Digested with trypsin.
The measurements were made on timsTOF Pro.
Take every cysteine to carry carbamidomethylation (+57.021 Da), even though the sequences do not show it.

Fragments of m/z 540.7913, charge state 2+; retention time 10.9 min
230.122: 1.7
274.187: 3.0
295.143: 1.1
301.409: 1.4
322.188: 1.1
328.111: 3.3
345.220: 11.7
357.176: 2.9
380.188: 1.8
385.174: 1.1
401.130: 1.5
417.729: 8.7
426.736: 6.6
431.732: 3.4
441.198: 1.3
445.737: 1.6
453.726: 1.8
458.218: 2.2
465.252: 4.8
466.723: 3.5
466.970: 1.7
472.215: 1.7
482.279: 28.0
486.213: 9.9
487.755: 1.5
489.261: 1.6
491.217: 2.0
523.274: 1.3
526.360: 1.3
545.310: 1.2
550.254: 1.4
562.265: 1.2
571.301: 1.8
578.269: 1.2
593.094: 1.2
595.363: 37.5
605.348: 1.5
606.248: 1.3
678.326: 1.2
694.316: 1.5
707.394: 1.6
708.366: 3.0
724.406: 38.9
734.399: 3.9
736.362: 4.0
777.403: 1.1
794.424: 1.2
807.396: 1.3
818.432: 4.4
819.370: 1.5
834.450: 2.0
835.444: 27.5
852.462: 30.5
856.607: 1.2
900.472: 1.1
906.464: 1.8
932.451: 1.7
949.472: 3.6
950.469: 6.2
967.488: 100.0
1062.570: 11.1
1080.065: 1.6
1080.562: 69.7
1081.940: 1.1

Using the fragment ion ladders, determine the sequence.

The precursor has m/z 540.7913 and charge 2+, which gives a neutral mass of 1079.568 Da.

The y ladder begins at 19.018 (water plus a proton) and is read from the C-terminus:
y2 274.187: +255.169 = a gap consistent with R + V
y3 345.220: +71.033 = A
y4 482.279: +137.059 = H
y5 595.363: +113.084 = L/I
y6 724.406: +129.043 = E
y7 852.462: +128.056 = Q
y8 967.488: +115.026 = D
Mass difference, last y ion to MH+: 113.09 = L/I

b ladder, starting at 1.007 for a proton, read from the N-terminus:
b? 357.176: +356.169 = a gap of unknown composition
b? 486.213: +129.037 = E
b? 736.362: +250.149 = a gap consistent with H + L/I
b? 807.396: +71.034 = A
b? 906.464: +99.068 = V
What remains between the final b ion and the whole peptide (MH+, less water)? 156.10 = R

IDQELHAVR, calculated mass 1079.572 Da, is the peptide that was matched. The ladders do not distinguish L from I.

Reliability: 0.99
Annotated peaks: y2 at 274.19; y3 at 345.22; y4 at 482.28; y5 at 595.36; y6 at 724.41; y7 at 852.46; y7 2+ at 426.74; y8 at 967.49; b3 at 357.18; b4 at 486.21; b6 at 736.36; b7 at 807.40; b8 at 906.46; y4-NH3 at 465.25; y7-H2O at 834.45; y7-NH3 at 835.44; y7-H2O 2+ at 417.73; y8-H2O at 949.47; y8-NH3 at 950.47; a6 at 708.37; internal-LHA at 322.19; internal-ELH at 380.19